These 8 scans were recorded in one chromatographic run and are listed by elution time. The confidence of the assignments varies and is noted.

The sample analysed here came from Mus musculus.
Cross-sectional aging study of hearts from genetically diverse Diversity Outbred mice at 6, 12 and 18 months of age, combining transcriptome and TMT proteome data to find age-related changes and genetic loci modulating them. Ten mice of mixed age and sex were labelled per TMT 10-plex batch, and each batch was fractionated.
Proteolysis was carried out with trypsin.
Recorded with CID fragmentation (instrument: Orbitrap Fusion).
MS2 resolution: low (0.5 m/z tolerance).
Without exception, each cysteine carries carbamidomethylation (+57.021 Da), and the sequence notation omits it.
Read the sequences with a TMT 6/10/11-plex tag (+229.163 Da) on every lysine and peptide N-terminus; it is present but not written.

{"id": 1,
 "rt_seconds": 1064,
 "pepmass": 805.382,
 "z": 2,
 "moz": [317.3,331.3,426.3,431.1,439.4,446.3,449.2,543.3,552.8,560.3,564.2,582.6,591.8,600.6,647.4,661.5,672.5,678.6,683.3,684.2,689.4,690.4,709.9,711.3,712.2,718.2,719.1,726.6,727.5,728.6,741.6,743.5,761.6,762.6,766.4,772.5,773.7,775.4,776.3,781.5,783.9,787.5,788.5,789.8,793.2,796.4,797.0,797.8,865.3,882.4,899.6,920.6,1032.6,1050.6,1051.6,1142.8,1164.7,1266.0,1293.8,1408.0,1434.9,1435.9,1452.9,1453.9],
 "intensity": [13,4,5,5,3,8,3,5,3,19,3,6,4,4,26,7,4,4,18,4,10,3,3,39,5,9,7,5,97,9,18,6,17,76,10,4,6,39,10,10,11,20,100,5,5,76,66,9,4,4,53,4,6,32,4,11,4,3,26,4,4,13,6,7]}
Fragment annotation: 796.4 (precursor-H2O++); 899.6 (y8); 711.3 (b4); 1050.6 (y9); 1293.8 (y11 or b9); 647.4 (y11++); 560.3 (y5 or b3); 317.3 (y3 or b1); 1435.9 (b11); 689.4 (y6); 712.2 (b4 isotope); 1051.6 (y9 isotope); 882.4 (y8-NH3); 690.4 (y6 isotope)
Assignment: SENEPIENEAAR with a sodium ion in place of a proton (+21.982 Da) (unlocalised), 90%
Organism: Mus musculus
Measured neutral mass: 1608.749 Da

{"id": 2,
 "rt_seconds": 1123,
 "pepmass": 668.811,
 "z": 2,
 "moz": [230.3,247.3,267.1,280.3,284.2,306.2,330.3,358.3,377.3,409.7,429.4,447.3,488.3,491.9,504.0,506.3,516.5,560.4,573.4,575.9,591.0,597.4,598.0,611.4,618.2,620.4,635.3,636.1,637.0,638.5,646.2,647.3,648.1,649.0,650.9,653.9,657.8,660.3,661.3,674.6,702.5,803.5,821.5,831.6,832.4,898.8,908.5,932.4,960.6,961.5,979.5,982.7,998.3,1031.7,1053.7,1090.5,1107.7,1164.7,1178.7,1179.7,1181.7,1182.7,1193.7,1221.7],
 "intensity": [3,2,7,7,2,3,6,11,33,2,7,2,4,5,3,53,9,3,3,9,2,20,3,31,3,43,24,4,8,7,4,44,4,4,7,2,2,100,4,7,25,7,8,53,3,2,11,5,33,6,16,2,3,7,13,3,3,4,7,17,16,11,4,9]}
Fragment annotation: 660.3 (precursor-H2O++); 831.6 (b6); 506.3 (y5); 702.5 (b5); 635.3 (y6); 979.5 (y10); 1053.7 (b8); 908.5 (y9); 358.3 (b1); 516.5 (b3); 1221.7 (b10); 821.5 (y8); 429.4 (b2); 330.3 (a1); 1193.7 (a10); 636.1 (y6 isotope); 573.4 (b4); 832.4 (b6 isotope); 284.2 (y3); 982.7 (b7)
Assignment: QASGEEEAPAP and a sodium ion in place of a proton (+21.982 Da), position not fixed by the fragments, 90%
Organism: Mus musculus
Measured neutral mass: 1335.607 Da

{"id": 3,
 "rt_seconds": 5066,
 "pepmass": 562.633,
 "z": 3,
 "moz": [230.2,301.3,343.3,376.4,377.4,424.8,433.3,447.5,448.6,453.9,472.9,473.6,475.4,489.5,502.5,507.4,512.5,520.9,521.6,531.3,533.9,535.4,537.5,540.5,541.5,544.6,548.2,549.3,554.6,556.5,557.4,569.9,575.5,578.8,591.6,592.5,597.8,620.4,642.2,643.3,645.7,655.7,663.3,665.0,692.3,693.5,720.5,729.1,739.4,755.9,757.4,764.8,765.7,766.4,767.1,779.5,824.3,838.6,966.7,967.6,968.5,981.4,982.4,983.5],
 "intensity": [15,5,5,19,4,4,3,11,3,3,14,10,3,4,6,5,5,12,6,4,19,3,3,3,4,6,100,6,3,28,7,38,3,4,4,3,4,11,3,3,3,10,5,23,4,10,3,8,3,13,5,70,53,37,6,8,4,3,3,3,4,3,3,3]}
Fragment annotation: 548.2 (y3); 569.9 (b8++); 376.4 (y1); 620.4 (b9++); 447.5 (y2); 693.5 (y10++); 655.7 (b10++); 549.3 (y3 isotope); 301.3 (b1); 507.4 (a3); 424.8 (y5++); 377.4 (y1 isotope); 739.4 (b5); 535.4 (b3); 448.6 (y2 isotope); 838.6 (b6)
Assignment: AAYFGVYDTAK + a sodium ion in place of a proton (+21.982 Da) (site open), 90%
Organism: Mus musculus
Measured neutral mass: 1684.877 Da

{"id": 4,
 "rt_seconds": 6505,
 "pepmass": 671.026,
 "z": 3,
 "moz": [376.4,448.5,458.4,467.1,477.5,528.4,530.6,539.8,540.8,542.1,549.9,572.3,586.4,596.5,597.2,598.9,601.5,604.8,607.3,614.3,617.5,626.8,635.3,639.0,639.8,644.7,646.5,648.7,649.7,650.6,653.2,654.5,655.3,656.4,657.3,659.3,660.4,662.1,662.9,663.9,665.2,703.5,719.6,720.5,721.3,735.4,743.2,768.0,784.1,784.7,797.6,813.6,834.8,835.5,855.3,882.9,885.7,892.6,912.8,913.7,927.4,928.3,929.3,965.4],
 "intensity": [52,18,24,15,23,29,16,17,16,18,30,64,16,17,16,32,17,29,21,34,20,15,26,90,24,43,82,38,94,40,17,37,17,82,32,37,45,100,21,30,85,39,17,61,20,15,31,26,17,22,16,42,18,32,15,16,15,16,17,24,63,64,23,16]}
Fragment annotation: 665.2 (precursor-H2O+++); 646.5 (b9++); 720.5 (y4); 376.4 (y1); 703.5 (b10++); 614.3 (y8++); 549.9 (y7++); 768.0 (b11++); 721.3 (y4 isotope); 834.8 (y12++); 735.4 (y10++)
Assignment: IAQLEEQLDNETK plus a sodium ion in place of a proton (+21.982 Da), site not determined, 90%
Organism: Mus musculus
Measured neutral mass: 2010.056 Da

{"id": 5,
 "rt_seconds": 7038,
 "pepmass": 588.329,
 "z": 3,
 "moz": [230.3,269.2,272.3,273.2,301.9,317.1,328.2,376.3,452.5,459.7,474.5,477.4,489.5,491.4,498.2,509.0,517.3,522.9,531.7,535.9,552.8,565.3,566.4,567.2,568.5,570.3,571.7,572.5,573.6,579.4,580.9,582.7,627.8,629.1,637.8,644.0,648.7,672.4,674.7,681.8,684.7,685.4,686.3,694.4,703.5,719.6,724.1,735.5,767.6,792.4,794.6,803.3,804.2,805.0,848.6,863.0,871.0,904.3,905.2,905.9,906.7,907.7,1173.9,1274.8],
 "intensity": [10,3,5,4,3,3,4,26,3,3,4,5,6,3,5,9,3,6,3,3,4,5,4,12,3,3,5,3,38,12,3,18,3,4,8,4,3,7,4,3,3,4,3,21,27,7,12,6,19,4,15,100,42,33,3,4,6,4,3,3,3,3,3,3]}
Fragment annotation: none made
Assignment: no peptide assigned
Measured neutral mass: 1761.965 Da

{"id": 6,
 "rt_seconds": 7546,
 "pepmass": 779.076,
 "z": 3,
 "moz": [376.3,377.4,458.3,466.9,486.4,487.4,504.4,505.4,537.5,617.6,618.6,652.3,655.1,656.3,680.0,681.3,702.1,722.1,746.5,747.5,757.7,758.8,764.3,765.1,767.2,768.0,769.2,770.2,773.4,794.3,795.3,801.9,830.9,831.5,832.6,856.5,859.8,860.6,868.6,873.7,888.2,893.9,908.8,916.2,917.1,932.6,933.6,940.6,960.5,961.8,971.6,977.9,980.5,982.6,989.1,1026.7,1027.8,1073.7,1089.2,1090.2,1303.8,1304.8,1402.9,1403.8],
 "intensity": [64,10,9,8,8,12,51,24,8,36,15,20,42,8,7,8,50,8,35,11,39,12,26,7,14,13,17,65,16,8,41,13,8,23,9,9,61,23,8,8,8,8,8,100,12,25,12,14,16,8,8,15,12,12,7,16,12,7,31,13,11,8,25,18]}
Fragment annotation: 916.2 (b14++); 376.3 (y1); 859.8 (b13++); 504.4 (y2); 702.1 (b11++); 795.3 (b12++); 617.6 (y3); 746.5 (y4); 1402.9 (b11); 932.6 (y5); 831.5 (b6); 652.3 (b10++); 1403.8 (b11 isotope); 960.5 (b7); 618.6 (y3 isotope); 801.9 (y11++); 487.4 (y2-NH3); 933.6 (y5 isotope); 1303.8 (b10); 747.5 (y4 isotope); 377.4 (y1 isotope); 832.6 (b6 isotope); 486.4 (y2-H2O); 830.9 (y12++); 466.9 (y5++); 1304.8 (b10 isotope); 537.5 (b8++); 1073.7 (b8)
Assignment: TENTGVELDDVWELQK via the M+1 peak, 99%
Chemical formula: C97[13C]8H166N22[15N]2O35
Theoretical neutral mass: 2333.2157 Da
Organism: Mus musculus
Measured neutral mass: 2334.206 Da (M+1 peak)

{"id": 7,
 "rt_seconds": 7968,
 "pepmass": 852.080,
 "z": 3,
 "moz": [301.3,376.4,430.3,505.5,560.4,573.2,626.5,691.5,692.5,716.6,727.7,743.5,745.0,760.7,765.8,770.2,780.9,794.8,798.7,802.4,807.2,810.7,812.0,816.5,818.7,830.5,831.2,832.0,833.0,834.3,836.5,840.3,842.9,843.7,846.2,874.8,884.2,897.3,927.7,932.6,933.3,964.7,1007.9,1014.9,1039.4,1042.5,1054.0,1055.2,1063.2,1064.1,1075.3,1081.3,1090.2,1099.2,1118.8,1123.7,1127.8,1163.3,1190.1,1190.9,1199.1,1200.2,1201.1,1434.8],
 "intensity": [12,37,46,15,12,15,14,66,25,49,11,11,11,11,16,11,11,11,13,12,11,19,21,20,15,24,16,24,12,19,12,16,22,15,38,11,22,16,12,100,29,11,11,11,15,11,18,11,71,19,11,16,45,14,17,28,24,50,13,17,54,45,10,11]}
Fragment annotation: 932.6 (b15++); 1063.2 (y16++); 691.5 (y3); 716.6 (b11++); 430.3 (b2); 1090.2 (b17++); 846.2 (precursor-H2O+++); 376.4 (y1); 1123.7 (y7); 692.5 (y3 isotope); 1127.8 (y17++); 810.7 (b13++); 1081.3 (b17-H2O++); 505.5 (y2); 626.5 (b4); 301.3 (b1); 1014.9 (y15++); 745.0 (b12++)
Assignment: AEPVGPWSQVEGMEDWEK + a sodium ion in place of a proton (+21.982 Da) (site open), 90%
Organism: Mus musculus
Measured neutral mass: 2553.218 Da

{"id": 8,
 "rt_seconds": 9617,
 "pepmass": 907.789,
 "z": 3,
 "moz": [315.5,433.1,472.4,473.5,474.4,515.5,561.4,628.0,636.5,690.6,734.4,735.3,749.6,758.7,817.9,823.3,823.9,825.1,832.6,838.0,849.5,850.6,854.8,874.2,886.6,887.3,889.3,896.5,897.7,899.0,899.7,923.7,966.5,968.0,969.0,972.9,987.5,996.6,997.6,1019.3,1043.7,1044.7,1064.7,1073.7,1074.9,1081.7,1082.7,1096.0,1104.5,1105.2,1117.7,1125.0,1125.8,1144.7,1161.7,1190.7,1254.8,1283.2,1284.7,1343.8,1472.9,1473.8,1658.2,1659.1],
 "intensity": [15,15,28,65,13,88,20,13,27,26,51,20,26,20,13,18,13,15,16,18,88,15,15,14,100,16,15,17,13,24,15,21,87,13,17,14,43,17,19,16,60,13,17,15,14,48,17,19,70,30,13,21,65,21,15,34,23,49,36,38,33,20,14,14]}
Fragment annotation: 515.5 (b3); 1104.5 (y16++); 473.5 (y2); 1043.7 (b16++); 636.5 (y3); 749.6 (y4); 1125.0 (b17++); 832.6 (b6); 1019.3 (y14++); 887.3 (b13++); 889.3 (y12++); 825.1 (y11++); 1073.7 (b8); 1161.7 (y17++); 474.4 (y2 isotope)
Assignment: LGDGLFLQCCEEVAELYPK and a sodium ion in place of a proton (+21.982 Da), position not fixed by the fragments, 90%
Organism: Mus musculus
Measured neutral mass: 2720.345 Da